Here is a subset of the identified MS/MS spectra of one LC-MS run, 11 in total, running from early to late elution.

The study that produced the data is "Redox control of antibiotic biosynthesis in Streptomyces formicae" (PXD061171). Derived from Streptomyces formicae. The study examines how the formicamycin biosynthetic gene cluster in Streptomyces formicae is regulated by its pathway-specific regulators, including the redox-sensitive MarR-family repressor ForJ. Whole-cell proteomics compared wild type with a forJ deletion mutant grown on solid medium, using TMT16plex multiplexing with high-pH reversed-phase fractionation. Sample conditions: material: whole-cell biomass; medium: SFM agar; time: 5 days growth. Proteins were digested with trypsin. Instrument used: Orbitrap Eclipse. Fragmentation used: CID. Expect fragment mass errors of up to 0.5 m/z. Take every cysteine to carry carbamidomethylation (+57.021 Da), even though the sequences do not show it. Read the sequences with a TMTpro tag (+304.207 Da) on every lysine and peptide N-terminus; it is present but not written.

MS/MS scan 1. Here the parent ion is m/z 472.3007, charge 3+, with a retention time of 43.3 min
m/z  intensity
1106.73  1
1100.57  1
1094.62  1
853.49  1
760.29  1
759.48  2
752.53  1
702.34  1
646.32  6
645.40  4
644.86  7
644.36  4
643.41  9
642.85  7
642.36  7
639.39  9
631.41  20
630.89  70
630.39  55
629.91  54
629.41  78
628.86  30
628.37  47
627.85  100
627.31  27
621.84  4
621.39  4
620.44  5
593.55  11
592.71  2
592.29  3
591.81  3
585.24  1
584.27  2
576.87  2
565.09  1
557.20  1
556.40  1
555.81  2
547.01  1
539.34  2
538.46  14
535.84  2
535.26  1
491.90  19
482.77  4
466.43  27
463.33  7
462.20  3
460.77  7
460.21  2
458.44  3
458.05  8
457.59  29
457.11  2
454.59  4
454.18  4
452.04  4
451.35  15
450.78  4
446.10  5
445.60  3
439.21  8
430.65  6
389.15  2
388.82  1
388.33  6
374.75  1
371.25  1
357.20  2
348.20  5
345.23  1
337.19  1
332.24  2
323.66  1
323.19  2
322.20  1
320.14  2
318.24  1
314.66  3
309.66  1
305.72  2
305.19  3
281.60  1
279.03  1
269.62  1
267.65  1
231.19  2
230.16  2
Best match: RTTLTSK, probability 90%
Identified fragments:
451.35 → y1
538.46 → y2
639.39 → y3
332.24 → b3++
439.21 → b5++
482.77 → b6++
645.40 → b3-H2O
466.43 → parent-H2O+++
539.34 → y2 isotope

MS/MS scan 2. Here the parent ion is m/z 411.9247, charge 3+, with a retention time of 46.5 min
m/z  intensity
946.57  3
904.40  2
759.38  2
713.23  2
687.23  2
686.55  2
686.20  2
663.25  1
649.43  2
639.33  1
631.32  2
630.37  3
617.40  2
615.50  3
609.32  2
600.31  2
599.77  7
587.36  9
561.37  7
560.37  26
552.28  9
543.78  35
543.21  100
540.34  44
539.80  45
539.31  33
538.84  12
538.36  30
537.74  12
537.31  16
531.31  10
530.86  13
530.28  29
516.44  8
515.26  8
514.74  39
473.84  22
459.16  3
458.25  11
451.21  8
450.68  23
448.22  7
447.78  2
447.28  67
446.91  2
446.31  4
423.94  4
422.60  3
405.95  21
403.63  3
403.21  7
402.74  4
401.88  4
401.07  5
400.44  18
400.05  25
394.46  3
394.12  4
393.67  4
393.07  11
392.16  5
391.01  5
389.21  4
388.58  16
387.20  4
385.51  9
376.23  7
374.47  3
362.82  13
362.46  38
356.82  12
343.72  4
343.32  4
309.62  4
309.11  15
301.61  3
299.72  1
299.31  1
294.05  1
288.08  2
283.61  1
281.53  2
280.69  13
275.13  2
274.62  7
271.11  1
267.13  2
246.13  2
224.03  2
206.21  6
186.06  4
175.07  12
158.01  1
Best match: SRVEAVIR, probability 90%
Identified fragments:
175.07 → y1
387.20 → y3
458.25 → y4
587.36 → y5
686.55 → y6
343.72 → y6++
392.16 → b1
388.58 → b4++
946.57 → b6
473.84 → b6++
630.37 → b3-NH3
530.28 → b7++ or b2-H2O
405.95 → parent-H2O+++
459.16 → y4 isotope

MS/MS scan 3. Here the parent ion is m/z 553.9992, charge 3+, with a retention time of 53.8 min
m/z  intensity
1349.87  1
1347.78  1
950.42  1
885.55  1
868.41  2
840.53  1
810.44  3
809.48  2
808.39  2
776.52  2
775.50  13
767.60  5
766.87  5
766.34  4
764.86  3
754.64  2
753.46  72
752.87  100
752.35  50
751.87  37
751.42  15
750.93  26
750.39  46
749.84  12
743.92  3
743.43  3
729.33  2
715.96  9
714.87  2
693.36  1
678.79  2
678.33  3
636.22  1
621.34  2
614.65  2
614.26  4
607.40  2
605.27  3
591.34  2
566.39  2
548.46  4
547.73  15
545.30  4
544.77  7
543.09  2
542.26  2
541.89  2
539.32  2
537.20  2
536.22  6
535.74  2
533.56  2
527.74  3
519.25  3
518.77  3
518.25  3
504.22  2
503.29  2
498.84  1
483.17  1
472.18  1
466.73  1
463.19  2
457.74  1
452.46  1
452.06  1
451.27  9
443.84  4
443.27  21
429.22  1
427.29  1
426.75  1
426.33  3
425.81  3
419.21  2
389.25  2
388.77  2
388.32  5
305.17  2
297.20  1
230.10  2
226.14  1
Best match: NFYRPAGVK, probability 90%
Identified fragments:
451.27 → y1
607.40 → y3
678.33 → y4
775.50 → y5
388.32 → y5++
547.73 → y7++
419.21 → b1
566.39 → b2
729.33 → b3
443.27 → b4++
605.27 → b8++
776.52 → y5 isotope

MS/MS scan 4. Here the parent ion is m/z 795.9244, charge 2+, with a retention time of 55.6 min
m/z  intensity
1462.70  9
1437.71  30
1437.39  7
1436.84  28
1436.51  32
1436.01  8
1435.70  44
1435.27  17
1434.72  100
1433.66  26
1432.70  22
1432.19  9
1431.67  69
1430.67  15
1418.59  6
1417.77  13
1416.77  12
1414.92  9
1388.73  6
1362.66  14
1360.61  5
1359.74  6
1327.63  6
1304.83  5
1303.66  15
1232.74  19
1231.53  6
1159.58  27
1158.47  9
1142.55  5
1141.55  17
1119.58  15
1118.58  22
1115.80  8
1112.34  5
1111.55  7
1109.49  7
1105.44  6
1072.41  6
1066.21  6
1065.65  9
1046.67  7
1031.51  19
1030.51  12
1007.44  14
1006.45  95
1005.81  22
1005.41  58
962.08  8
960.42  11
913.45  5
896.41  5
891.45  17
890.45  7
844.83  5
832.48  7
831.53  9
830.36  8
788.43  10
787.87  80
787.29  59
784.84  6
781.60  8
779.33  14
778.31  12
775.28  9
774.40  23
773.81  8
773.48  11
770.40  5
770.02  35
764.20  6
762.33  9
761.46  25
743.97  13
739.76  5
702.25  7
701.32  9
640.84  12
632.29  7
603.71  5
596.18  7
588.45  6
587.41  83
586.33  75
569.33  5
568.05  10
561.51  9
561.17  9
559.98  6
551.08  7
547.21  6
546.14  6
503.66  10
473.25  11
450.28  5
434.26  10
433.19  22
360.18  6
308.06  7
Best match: QQAEEDLLANR, probability 99%
Identified fragments:
360.18 → y3
473.25 → y4
586.33 → y5
701.32 → y6
830.36 → y7
1030.51 → y9
1158.47 → y10
433.19 → b1
561.51 → b2
632.29 → b3
761.46 → b4
890.45 → b5
1005.41 → b6
1118.58 → b7
1231.53 → b8
1416.77 → b10
569.33 → y5-NH3
1141.55 → y10-NH3
1388.73 → a10
787.29 → parent-H2O++
787.87 → parent-NH3++
762.33 → b4 isotope
1119.58 → b7 isotope
1142.55 → y10-NH3 isotope
1417.77 → b10 isotope

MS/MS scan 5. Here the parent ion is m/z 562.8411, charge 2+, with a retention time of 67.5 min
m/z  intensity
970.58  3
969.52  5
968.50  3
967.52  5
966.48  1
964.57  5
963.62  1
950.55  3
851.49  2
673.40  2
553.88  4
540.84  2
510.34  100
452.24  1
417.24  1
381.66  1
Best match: FGGLTAVR, probability 90%
Identified fragments:
452.24 → b1
851.49 → b6
950.55 → b7
553.88 → parent-H2O++

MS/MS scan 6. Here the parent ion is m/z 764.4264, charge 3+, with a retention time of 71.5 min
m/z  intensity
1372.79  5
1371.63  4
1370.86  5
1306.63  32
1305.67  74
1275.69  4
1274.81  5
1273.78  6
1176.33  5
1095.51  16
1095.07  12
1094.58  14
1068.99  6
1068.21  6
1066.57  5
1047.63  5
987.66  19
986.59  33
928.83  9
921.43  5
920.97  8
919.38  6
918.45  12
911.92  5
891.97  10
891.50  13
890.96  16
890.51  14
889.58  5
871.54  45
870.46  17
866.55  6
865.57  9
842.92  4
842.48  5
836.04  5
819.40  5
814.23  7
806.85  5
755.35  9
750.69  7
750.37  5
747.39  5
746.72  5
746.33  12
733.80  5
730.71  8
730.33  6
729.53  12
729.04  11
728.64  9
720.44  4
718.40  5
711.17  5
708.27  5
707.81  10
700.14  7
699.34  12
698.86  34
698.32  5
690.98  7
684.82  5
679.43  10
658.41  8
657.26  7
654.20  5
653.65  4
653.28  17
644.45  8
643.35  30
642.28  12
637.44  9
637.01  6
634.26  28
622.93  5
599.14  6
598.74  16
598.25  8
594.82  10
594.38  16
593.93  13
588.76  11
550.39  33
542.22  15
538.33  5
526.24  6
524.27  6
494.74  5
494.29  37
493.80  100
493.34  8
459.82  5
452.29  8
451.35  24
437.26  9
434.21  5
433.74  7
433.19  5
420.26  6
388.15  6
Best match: ASLEGGVEEEPPLEVK, probability 99%
Identified fragments:
451.35 → y1
550.39 → y2
679.43 → y3
889.58 → y5
986.59 → y6
493.80 → y6++
622.93 → y8++
819.40 → b6
918.45 → b7
1047.63 → b8
524.27 → b8++
588.76 → b9++
1305.67 → b10
653.28 → b10++
750.37 → b12++
871.54 → b14++
920.97 → b15++
890.51 → a7
452.29 → y1 isotope
919.38 → b7 isotope
987.66 → y6 isotope
1306.63 → b10 isotope

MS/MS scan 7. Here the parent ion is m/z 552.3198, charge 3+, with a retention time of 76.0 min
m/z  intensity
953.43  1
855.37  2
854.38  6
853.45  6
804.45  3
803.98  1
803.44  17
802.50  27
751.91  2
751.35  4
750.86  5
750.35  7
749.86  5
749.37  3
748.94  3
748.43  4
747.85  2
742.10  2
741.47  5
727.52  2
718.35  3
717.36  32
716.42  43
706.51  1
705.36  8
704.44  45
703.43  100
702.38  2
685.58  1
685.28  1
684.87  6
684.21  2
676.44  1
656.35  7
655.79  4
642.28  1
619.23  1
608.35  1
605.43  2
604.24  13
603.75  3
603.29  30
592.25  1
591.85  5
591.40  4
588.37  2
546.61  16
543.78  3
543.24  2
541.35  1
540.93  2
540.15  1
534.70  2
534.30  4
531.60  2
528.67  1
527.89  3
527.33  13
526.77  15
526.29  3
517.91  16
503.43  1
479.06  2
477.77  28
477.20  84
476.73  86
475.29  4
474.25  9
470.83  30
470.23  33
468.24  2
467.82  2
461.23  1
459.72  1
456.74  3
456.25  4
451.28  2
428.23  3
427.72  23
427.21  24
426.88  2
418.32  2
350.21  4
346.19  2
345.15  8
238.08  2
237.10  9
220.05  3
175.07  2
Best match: LGLDVHLEEGLR, probability 99%
Identified fragments:
345.15 → y3
474.25 → y4
603.29 → y5
716.42 → y6
853.45 → y7
427.21 → y7++
476.73 → y8++
534.30 → y9++
418.32 → b1
588.37 → b3
703.43 → b4
802.50 → b5
470.23 → b6++
526.77 → b7++
655.79 → b9++
456.25 → y4-H2O
517.91 → b7-H2O++
546.61 → parent-H2O+++
704.44 → b4 isotope
803.44 → b5 isotope

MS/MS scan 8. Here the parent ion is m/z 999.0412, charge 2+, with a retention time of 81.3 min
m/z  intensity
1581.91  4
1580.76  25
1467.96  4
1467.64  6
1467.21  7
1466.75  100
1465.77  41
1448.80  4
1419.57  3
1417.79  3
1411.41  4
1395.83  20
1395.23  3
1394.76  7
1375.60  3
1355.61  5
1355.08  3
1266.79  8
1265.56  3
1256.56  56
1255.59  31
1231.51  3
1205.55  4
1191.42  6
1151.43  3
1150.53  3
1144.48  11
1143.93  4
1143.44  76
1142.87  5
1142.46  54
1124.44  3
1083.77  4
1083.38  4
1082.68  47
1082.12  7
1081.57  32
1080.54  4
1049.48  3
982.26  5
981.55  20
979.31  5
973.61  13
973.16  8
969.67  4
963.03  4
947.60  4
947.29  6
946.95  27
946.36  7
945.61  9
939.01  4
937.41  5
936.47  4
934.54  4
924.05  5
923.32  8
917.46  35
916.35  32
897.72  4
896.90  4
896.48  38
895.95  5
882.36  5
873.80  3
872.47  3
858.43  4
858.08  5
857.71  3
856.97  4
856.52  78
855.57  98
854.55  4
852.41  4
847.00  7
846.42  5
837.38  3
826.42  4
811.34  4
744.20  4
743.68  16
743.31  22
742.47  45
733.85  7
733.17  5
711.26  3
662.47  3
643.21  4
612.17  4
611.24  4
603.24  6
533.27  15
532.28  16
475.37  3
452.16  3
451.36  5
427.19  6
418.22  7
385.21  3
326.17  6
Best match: IGPAVLPEPSEAPEVTS, probability 99%
Identified fragments:
532.28 → y5
603.24 → y6
916.35 → y9
1142.46 → y11
1255.59 → y12
418.22 → b1
475.37 → b2
742.47 → b5
855.57 → b6
1081.57 → b8
1394.76 → b11
1465.77 → b12
1124.44 → y11-H2O
934.54 → b7-H2O
743.31 → b5 isotope

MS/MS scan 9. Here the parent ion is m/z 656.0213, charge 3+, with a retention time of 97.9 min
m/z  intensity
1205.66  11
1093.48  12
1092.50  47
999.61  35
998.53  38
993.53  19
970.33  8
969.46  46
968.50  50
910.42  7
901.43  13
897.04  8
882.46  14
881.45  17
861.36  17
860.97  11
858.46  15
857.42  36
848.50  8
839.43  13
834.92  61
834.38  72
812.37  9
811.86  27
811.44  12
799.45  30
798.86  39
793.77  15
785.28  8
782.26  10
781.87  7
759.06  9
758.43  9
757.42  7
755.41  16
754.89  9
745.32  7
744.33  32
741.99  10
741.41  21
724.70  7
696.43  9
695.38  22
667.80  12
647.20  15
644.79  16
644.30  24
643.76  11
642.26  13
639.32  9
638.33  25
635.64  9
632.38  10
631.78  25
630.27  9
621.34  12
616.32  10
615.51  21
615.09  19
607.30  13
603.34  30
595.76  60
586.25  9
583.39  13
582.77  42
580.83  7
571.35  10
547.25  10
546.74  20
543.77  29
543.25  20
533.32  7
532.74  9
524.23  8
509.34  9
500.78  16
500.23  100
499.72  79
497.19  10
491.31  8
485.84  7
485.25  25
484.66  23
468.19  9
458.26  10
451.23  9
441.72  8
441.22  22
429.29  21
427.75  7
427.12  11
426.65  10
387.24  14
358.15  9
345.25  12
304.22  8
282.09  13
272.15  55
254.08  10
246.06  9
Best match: GFWWSPGSDALLVAR, probability 90%
Identified fragments:
246.06 → y2
345.25 → y3
458.26 → y4
571.35 → y5
642.26 → y6
757.42 → y7
901.43 → y9
451.23 → y9++
998.53 → y10
500.23 → y10++
543.25 → y11++
509.34 → b2
695.38 → b3
881.45 → b4
968.50 → b5
533.32 → b6++
754.89 → b11++
811.44 → b12++
860.97 → b13++
696.43 → b3 isotope

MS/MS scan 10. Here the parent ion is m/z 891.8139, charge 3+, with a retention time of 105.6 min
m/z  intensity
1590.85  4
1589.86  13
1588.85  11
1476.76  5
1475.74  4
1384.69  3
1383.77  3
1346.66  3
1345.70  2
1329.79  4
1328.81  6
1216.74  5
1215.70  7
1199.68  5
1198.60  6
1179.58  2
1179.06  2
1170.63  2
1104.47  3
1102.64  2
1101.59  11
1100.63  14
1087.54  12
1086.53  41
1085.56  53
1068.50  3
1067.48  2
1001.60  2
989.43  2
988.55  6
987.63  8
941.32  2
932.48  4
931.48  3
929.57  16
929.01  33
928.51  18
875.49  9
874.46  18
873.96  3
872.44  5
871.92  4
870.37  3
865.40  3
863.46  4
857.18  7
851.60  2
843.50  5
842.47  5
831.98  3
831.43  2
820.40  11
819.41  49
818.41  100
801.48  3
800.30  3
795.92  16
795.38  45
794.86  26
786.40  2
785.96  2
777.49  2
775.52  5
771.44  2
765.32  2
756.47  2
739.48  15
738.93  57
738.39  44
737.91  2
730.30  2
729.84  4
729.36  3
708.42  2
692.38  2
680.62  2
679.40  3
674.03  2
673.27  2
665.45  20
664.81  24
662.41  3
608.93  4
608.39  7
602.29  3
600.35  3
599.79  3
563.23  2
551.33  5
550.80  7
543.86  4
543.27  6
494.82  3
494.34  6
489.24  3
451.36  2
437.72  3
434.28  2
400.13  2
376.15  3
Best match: NGADLVLLDLM(ox)LPGLPGTEVCR, probability 99%
Identified fragments:
434.28 → y3
563.23 → y4
818.41 → y7
931.48 → y8
1085.56 → y10
543.27 → y10++
1198.60 → y11
599.79 → y11++
1345.70 → y12
662.41 → b4
775.52 → b5
874.46 → b6
987.63 → b7
1100.63 → b8
1215.70 → b9
1328.81 → b10
1475.74 → b11
738.39 → b11++
1588.85 → b12
795.38 → b12++
929.01 → b15++
1068.50 → y10-NH3
819.41 → y7 isotope
875.49 → b6 isotope
1086.53 → y10 isotope
1101.59 → b8 isotope
1199.68 → y11 isotope
1216.74 → b9 isotope
1329.79 → b10 isotope
1589.86 → b12 isotope

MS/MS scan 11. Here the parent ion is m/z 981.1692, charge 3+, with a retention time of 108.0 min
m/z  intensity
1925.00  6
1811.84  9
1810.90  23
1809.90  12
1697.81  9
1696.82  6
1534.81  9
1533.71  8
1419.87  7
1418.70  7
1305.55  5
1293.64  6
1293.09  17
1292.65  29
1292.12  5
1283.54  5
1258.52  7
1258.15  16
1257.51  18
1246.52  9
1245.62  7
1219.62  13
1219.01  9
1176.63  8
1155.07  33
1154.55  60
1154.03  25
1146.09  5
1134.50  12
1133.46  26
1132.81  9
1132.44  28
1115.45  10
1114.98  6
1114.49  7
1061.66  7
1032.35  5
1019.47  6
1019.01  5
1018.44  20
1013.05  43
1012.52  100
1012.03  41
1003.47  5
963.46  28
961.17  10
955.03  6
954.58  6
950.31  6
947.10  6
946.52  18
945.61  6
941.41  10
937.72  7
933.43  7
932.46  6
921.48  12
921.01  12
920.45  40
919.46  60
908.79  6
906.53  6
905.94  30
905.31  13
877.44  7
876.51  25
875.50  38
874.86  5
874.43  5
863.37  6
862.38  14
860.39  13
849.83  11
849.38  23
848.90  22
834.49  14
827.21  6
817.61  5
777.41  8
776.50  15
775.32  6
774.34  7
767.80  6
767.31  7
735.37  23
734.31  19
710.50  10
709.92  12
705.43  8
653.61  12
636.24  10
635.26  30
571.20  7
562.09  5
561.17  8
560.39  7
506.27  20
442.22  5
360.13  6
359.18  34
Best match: TLWAVVSDELDYINVGQVEM(ox)PSR, probability 99%
Identified fragments:
359.18 → y3
506.27 → y4
635.26 → y5
734.31 → y6
862.38 → y7
919.46 → y8
1018.44 → y9
1132.44 → y10
1245.62 → y11
941.41 → y16++
705.43 → b3
776.50 → b4
875.50 → b5
1061.66 → b7
1176.63 → b8
1305.55 → b9
1418.70 → b10
709.92 → b10++
1533.71 → b11
767.31 → b11++
1696.82 → b12
849.38 → b12++
1809.90 → b13
905.94 → b13++
1012.52 → b15++
1154.55 → b18++
1219.01 → b19++
1292.65 → b20++
1114.49 → y10-H2O
1115.45 → y10-NH3
874.43 → y15-H2O++
360.13 → y3 isotope
636.24 → y5 isotope
777.41 → b4 isotope
863.37 → y7 isotope
876.51 → b5 isotope
920.45 → y8 isotope
1419.87 → b10 isotope
1534.81 → b11 isotope